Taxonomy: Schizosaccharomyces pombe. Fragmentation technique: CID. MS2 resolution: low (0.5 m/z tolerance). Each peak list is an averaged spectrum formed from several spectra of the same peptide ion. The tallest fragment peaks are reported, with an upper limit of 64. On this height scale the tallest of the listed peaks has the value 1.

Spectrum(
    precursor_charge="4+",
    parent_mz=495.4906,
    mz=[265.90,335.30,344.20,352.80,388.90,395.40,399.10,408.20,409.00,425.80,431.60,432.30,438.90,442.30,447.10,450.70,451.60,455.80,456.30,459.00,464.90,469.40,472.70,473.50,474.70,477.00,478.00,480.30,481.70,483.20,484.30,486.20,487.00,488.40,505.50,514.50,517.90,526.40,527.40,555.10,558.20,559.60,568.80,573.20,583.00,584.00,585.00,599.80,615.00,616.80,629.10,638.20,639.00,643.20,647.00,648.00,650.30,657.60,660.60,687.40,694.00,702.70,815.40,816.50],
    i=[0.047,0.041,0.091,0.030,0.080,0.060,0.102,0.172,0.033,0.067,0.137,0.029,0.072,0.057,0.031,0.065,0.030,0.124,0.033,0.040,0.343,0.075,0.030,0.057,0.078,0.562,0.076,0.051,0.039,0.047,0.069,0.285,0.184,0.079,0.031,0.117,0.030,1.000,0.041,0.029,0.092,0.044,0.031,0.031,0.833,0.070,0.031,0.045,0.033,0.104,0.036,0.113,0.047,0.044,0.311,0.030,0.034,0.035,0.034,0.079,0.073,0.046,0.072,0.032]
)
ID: THTAFEQLVYHAYQDR
Certainty: 0.90
Formula: C89H127N25O27; Calculated monoisotopic mass: 1977.9333 Da; Matched intensity: 59%; Cleavages seen: 5 of 15; Order not shown by the fragments: T1-F5, Y10-R16
Interpreted peaks:
344.20	b6++
388.90	y9+++
408.20	b7++
431.60	y10+++
455.80	b8-H2O++
464.90	b8++
477.00	y7++
514.50	b9++
526.40	y8++
558.20	b5+
583.00	y9++
647.00	y10++
687.40	b6+
815.40	b7+
816.50	b7+ iso1